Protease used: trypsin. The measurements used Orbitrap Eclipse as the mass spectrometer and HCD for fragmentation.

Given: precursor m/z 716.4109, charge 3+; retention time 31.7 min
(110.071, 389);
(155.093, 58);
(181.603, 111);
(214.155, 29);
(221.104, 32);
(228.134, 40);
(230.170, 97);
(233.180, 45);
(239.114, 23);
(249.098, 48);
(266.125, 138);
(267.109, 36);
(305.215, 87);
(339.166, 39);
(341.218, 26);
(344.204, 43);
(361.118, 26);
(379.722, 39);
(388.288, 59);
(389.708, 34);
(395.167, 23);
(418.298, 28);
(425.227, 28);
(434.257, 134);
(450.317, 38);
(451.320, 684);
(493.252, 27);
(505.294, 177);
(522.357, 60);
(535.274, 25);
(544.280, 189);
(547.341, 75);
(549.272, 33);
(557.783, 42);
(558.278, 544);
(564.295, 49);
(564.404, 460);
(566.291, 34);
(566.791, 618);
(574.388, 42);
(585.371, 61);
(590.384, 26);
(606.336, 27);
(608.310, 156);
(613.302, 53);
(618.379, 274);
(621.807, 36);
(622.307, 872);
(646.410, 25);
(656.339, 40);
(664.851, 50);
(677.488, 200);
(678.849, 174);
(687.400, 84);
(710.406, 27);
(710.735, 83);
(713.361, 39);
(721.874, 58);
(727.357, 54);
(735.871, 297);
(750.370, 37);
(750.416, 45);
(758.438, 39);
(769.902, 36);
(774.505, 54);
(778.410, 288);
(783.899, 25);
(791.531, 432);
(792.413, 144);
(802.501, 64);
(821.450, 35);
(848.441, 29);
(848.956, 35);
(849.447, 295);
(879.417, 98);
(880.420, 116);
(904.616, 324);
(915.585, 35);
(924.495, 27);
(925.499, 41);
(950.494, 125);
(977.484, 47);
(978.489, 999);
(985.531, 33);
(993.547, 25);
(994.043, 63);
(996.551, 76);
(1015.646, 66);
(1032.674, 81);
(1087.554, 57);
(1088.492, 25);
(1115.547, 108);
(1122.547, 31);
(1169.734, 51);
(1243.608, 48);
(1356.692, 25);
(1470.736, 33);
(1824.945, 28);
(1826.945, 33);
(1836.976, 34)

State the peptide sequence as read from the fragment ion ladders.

With m/z 716.4109 and charge 3+, the precursor has a neutral mass of 2146.211 Da.

Stepping through the y ions from the C-terminus, beginning from water plus a proton (19.018):
y1 451.320: +432.302 = K(+304.21)
y2 564.404: +113.084 = L/I
y3 677.488: +113.084 = L/I
y4 791.531: +114.043 = N
y5 904.616: +113.085 = L/I
y6 1032.674: +128.058 = Q
y7 1169.734: +137.060 = H
Spacing between the final y ion and MH+: 977.48 = an unresolved gap

b ladder, starting at 1.007 for a proton, read from the N-terminus:
b1 434.257: +433.250 = E with the terminal +304.21
b2 505.294: +71.037 = A
b3 618.379: +113.085 = L/I
b4 778.410: +160.031 = C(+57.02)
b5 849.447: +71.037 = A
b6 978.489: +129.042 = E
b7 1115.547: +137.058 = H
b8 1243.608: +128.061 = Q
b9 1356.692: +113.084 = L/I
b10 1470.736: +114.044 = N
Mass difference, last b ion to MH+ minus H2O: 658.47 = an unresolved gap

The peptide [TMTpro]-EALC[Carbamidomethyl]AEHQINLIK[TMTpro] is the match, with a theoretical mass of 2146.207 Da. These steps cannot tell L from I.

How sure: very strong
Peak identities:
  451.320 y1+ +K[TMTpro]
  564.404 y2+ +I
  677.488 y3+ +L
  791.531 y4+ +N
  904.616 y5+ +I
  1032.674 y6+ +Q
  1169.734 y7+ +H
  585.371 y7++
  434.257 b1+ +[TMTpro]-E
  505.294 b2+ +A
  618.379 b3+ +L
  778.410 b4+ +C[Carbamidomethyl]
  849.447 b5+ +A
  978.489 b6+ +E
  1115.547 b7+ +H
  558.278 b7++
  1243.608 b8+ +Q
  622.307 b8++
  1356.692 b9+ +I
  678.849 b9++
  1470.736 b10+ +N
  735.871 b10++
  792.413 b11++ +L
  848.956 b12++ +I
  774.505 y4-NH3+
  1015.646 y6-NH3+
  549.272 b7-H2O++
  613.302 b8-H2O++
  727.357 b10-NH3++
  783.899 b11-NH3++
  590.384 a3+
  750.416 a4+
  821.450 a5+
  950.494 a6+
  1087.554 a7+
  710.406 precursor-H2O+++
  710.735 precursor-NH3+++
  228.134 internal IN
  239.114 internal EH-CO
  249.098 internal EH-H2O
  266.125 internal HQ
  267.109 internal EH
  341.218 internal INL
  361.118 internal C[Carbamidomethyl]AE
  395.167 internal EHQ
  493.252 internal HQIN
  110.071 imm H
  305.215 cleaved tag